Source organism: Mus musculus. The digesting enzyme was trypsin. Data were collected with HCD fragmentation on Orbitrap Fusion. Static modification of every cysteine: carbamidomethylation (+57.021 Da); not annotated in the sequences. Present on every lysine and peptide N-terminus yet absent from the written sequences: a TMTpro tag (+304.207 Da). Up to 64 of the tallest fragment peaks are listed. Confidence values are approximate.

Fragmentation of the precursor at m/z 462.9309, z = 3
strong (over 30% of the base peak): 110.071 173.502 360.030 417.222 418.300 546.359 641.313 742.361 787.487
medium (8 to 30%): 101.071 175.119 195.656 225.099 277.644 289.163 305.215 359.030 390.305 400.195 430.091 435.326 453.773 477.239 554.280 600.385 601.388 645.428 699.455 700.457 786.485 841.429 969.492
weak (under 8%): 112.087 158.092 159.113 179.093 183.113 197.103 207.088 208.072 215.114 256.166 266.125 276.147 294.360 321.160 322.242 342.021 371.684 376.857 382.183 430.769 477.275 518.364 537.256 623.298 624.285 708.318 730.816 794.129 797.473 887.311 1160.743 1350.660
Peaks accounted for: 175.119 (y1+), 289.163 (y2+), 417.222 (y3+), 554.280 (y4+), 277.644 (y4++), 641.313 (y5+), 321.160 (y5++), 742.361 (y6+), 371.684 (y6++), 841.429 (y7+), 969.492 (y8+), 418.300 (b1+), 546.359 (b2+), 645.428 (b3+), 158.092 (y1-NH3+), 400.195 (y3-NH3+), 537.256 (y4-NH3+), 623.298 (y5-H2O+), 624.285 (y5-NH3+), 477.275 (b6-NH3++), 390.305 (a1+), 518.364 (a2+), 197.103 (int(SH-CO)), 207.088 (int(SH-H2O)), 225.099 (int(SH)), 266.125 (int(HQ)), 101.071 (Q immonium), 110.071 (H immonium), 112.087 (R-NH3 immonium), 305.215 (intact tag)
Best candidate: IQVTSHQNR
Chance of being right: 99%
Other possibilities: none in contention
Modifications: only the fixed ones | Elemental formula: C52[13C]7H100N18[15N]2O18 | Calculated mass: 1385.7700 Da | Mass error: +0.6 ppm | Matched intensity: 62% | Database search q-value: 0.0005 | Source protein: Ubiquitin-like modifier-activating enzyme 1 (Uba1, Q02053) | Location: 543-551 | Species: Mus musculus | Precursor neutral mass: 1385.771 Da | Termini: one end was not made by the enzyme | Residues the ladder does not order: none